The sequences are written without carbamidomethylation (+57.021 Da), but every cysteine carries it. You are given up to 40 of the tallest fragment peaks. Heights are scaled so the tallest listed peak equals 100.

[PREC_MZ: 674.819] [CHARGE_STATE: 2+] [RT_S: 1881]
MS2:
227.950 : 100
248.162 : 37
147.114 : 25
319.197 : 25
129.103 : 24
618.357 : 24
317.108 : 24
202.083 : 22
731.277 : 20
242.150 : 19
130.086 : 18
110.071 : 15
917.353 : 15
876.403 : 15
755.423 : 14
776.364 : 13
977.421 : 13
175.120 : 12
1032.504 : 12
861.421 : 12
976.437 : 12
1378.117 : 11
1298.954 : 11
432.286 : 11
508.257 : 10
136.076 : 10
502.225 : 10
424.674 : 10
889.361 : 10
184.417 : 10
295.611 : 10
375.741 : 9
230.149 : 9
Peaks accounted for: 147.114 is y1 | 248.162 is y2 | 319.197 is y3 | 432.286 is y4 | 618.357 is y5 | 755.423 is y6 | 202.083 is b2 | 317.108 is b3 | 731.277 is b6 | 917.353 is b7 | 129.103 is y1-H2O | 130.086 is y1-NH3 | 230.149 is y2-H2O | 508.257 is y8-NH3 2+ | 889.361 is a7 | 110.071 is imm H | 136.076 is imm Y
Leading candidate: SNDYNHWLATK (almost certain, 99%)
PTMs: none | Calculated mass: 1347.6208 Da | Cleavages seen: 8 of 10 | Termini: one end was not made by the enzyme | Order taken from the database: S1-N2, Y4-N5

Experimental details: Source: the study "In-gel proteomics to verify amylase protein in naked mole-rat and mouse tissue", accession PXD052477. Organisms in this study: Mus musculus and Heterocephalus glaber. The study asks how naked mole-rat hearts handle glycogen under anoxia and whether amylase protein is present in naked mole-rat and mouse organs. Heart, liver and brain homogenates from both species were separated by SDS-PAGE, and bands in the expected amylase size ranges were excised and analysed by proteomics to verify amylase. Experimental condition: extract: in-gel tryptic digest. For digestion, trypsin was used. The peptide ions were fragmented by HCD; the mass spectrometer was Orbitrap Exploris 480.